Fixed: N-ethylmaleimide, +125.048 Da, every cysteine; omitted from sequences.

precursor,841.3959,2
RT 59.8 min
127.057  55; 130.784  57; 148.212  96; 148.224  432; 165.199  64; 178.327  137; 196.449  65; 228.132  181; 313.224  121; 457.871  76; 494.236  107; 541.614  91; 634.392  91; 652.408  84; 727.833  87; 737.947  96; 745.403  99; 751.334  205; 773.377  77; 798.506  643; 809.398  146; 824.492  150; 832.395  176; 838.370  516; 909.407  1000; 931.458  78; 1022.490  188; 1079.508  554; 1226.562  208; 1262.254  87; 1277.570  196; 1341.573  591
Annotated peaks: y9 (909.407), y13 (1341.573), y11 (1079.508), y8 (838.370), y12 (1226.562), y7 (751.334), y13-CH4SO (1277.570), y10 (1022.490), b3 (228.132), parent-H2O++ (832.395), parent-CH4SO++ (809.398), y4 (494.236), y14++ (727.833), b10 (931.458), b8 (773.377)
Peptide matches:
1. GGLIDM(ox)GIASGAESMTR (0.99)
Modifications: oxidation on M6
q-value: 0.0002
Measured neutral mass: 1680.777 Da

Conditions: The study's record names Yarrowia lipolytica and Rhodotorula toruloides. Experimental condition: strain: IFO0880; material: cells; method: label-free data-dependent acquisition, Orbitrap Fusion Lumos. Enzyme: trypsin. Fragmented by HCD.